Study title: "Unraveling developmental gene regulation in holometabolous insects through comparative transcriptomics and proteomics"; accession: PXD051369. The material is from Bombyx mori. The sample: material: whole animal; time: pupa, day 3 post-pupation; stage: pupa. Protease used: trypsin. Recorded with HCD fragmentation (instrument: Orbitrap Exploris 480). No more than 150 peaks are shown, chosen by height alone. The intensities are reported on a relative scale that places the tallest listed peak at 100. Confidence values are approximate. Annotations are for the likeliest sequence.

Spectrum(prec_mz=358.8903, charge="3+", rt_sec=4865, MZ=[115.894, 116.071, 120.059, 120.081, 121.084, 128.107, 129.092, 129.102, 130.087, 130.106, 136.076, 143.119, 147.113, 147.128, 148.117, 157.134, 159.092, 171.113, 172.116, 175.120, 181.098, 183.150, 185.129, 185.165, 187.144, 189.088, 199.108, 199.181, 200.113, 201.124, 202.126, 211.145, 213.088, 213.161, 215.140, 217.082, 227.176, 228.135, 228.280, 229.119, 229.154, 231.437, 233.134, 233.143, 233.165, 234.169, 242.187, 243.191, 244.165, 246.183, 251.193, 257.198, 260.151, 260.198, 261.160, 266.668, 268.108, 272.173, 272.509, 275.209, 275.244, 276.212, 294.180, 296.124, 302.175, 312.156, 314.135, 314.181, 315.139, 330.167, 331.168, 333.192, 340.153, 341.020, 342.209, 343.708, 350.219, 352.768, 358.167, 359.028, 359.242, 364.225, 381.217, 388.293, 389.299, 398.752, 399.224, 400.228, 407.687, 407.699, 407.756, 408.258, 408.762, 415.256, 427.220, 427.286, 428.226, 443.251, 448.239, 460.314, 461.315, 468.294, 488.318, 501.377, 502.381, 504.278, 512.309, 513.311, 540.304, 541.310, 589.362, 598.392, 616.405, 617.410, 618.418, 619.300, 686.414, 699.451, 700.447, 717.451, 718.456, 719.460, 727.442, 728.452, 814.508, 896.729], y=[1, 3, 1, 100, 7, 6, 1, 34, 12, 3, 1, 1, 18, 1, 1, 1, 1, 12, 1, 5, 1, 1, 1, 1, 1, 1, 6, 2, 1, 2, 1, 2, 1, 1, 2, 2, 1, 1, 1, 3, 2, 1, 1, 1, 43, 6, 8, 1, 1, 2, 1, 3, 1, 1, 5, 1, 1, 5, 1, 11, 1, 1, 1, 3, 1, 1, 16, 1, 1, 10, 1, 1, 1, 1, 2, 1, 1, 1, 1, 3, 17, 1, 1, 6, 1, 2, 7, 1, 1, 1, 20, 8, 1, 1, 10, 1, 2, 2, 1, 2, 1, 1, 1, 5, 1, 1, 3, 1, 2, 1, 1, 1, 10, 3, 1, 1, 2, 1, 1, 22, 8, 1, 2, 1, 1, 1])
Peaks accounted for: 147.113 -> y1; 275.209 -> y2; 388.293 -> y3; 501.377 -> y4; 251.193 -> y4++; 616.405 -> y5; 717.451 -> y6; 814.508 -> y7; 407.756 -> y7++; 272.173 -> y7+++; 261.160 -> b2; 129.102 -> y1-H2O; 130.087 -> y1-NH3; 257.198 -> y2-H2O; 598.392 -> y5-H2O; 398.752 -> y7-H2O++; 233.165 -> a2; 171.113 -> internal PT-CO; 181.098 -> internal PT-H2O; 183.150 -> internal LP-CO; 189.088 -> internal TD-CO; 199.108 -> internal PT; 199.181 -> internal IL-CO; 201.124 -> internal DI-CO; 211.145 -> internal LP; 217.082 -> internal TD; 227.176 -> internal IL; 229.119 -> internal DI; 242.187 -> internal LK; 296.124 -> internal PTD-H2O; 312.156 -> internal TDI-H2O; 314.135 -> internal PTD; 330.167 -> internal TDI; 427.220 -> internal LPTD; 443.251 -> internal TDIL; 540.304 -> internal PTDIL; 120.081 -> F immonium; 121.084 -> F immonium iso1; 130.106 -> y1-H2O iso1; 148.117 -> y1 iso1; 172.116 -> internal PT-CO iso1; 200.113 -> internal PT iso1; 202.126 -> internal DI-CO iso1; 234.169 -> a2 iso1; 243.191 -> internal LK iso1; 272.509 -> y7+++ iso1; 276.212 -> y2 iso1; 315.139 -> internal PTD iso1; 331.168 -> internal TDI iso1; 389.299 -> y3 iso1; 408.258 -> y7++ iso1; 408.762 -> y7++ iso2; 428.226 -> internal LPTD iso1; 502.381 -> y4 iso1; 541.310 -> internal PTDIL iso1; 617.410 -> y5 iso1; 618.418 -> y5 iso2; 718.456 -> y6 iso1; 719.460 -> y6 iso2
Sequence: FLPTDILKK
Chance of being right: 99%
PTMs: none
Formula: C52H87N11O13
Theoretical neutral mass: 1073.6485 Da
Mass error: +0.5 ppm
Matched intensity: 82%
Backbone bonds with an ion: 7 of 8
From protein: NAD(P)H-hydrate epimerase (A0A8R1WFV6)
Protein positions: 239-247
Protein's organism: Bombyx mori
Neutral mass: 1073.649 Da
Order not shown by the fragments: F1-L2